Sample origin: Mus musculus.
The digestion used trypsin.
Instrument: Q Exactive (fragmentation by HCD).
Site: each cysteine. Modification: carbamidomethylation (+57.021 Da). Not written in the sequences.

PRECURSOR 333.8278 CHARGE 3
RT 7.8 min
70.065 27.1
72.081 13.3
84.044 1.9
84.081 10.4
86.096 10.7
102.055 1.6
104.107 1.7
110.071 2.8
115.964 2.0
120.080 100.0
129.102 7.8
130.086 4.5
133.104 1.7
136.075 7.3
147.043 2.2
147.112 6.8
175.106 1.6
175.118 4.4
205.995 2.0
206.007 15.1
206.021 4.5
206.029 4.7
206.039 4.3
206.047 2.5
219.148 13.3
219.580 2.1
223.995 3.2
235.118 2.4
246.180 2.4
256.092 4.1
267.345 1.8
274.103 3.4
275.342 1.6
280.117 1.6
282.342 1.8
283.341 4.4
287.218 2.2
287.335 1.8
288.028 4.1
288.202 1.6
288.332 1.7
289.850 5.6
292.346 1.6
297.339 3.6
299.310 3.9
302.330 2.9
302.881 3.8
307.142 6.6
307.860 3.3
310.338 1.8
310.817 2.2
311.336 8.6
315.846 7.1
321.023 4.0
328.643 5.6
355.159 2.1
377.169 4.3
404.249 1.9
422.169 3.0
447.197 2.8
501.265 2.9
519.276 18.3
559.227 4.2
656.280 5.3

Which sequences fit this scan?
- FVPPHDCK 0.99

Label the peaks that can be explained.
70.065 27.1 immonium P
72.081 13.3 immonium V
84.044 1.9 ?
84.081 10.4 immonium K-17
86.096 10.7 ?
102.055 1.6 ?
104.107 1.7 ?
110.071 2.8 immonium H
115.964 2.0 ?
120.080 100.0 immonium F
129.102 7.8 y1-18
130.086 4.5 y1-17
133.104 1.7 ?
136.075 7.3 ?
147.043 2.2 ?
147.112 6.8 y1
175.106 1.6 ?
175.118 4.4 ?
205.995 2.0 ?
206.007 15.1 ?
206.021 4.5 ?
206.029 4.7 ?
206.039 4.3 ?
206.047 2.5 ?
219.148 13.3 a2
219.580 2.1 ?
223.995 3.2 ?
235.118 2.4 PH internal
246.180 2.4 ?
256.092 4.1 ?
267.345 1.8 ?
274.103 3.4 ?
275.342 1.6 ?
280.117 1.6 y4^2+
282.342 1.8 ?
283.341 4.4 ?
287.218 2.2 ?
287.335 1.8 ?
288.028 4.1 ?
288.202 1.6 ?
288.332 1.7 ?
289.850 5.6 ?
292.346 1.6 ?
297.339 3.6 ?
299.310 3.9 ?
302.330 2.9 ?
302.881 3.8 ?
307.142 6.6 y2
307.860 3.3 ?
310.338 1.8 ?
310.817 2.2 ?
311.336 8.6 ?
315.846 7.1 ?
321.023 4.0 ?
328.643 5.6 y5^2+
355.159 2.1 ?
377.169 4.3 y6^2+
404.249 1.9 ?
422.169 3.0 y3
447.197 2.8 PPHD internal
501.265 2.9 ?
519.276 18.3 ?
559.227 4.2 y4
656.280 5.3 y5

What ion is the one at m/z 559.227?
The peak at m/z 559.227 comes from y4, that is, the last 4 residues (HDCK), charge 1+.

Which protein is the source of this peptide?
Kinesin-like protein KIF1C (Kif1c, O35071), residues 968 to 975.